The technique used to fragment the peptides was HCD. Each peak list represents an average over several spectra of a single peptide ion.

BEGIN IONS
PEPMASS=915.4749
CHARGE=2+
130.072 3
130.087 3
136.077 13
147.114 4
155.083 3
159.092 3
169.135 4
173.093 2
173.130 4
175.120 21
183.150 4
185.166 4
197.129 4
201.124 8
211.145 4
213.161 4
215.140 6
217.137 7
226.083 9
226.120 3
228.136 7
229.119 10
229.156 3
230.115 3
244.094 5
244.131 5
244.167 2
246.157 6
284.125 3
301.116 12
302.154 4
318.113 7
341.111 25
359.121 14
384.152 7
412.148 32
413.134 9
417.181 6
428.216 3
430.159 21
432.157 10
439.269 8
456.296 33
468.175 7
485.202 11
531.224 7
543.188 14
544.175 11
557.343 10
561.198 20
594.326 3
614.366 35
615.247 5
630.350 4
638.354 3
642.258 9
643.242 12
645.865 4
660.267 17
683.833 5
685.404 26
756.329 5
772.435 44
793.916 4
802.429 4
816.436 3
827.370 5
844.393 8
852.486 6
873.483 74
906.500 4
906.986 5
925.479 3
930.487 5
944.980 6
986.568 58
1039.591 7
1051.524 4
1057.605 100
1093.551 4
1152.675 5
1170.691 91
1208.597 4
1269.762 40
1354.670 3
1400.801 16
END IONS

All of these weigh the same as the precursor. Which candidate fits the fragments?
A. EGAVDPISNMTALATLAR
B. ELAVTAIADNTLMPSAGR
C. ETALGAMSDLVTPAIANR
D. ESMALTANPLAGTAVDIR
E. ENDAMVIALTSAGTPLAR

E - ENDAMVIALTSAGTPLAR.

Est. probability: 0.99
Annotation:
- 1057.605: y11
- 1170.691: y12
- 873.483: y9
- 986.568: y10
- 772.435: y8
- 1269.762: y13
- 614.366: y6
- 456.296: y4
- 412.148: b4-H2O
- 685.404: y7
- 341.111: b3-H2O
- 430.159: b4
- 175.120: y1
- 561.198: b5
- 660.267: b6
- 1400.801: y14
- 543.188: b5-H2O
- 359.121: b3
- 301.116: internal-NDA
- 643.242: b6-NH3
- 544.175: b5-NH3
- 557.343: y5
- 432.157: internal-NDAM
- 413.134: b4-NH3
- 642.258: b6-H2O
- 226.083: b2-H2O
- 844.393: b8
- 439.269: y4-NH3
- 318.113: internal-DAM
- 1039.591: y11-H2O
- 215.140: internal-LT
- 417.181: internal-DAMV
- 246.157: y2
- 244.094: b2
- 1152.675: y12-H2O
- 756.329: b7-NH3
- 827.370: b8-NH3
- 302.154: internal-AMV
- 185.166: internal-VI-CO
- 211.145: internal-PL
- 213.161: internal-VI
- 183.150: internal-PL-CO
- 197.129: internal-LT-H2O
- 230.115: internal-AGT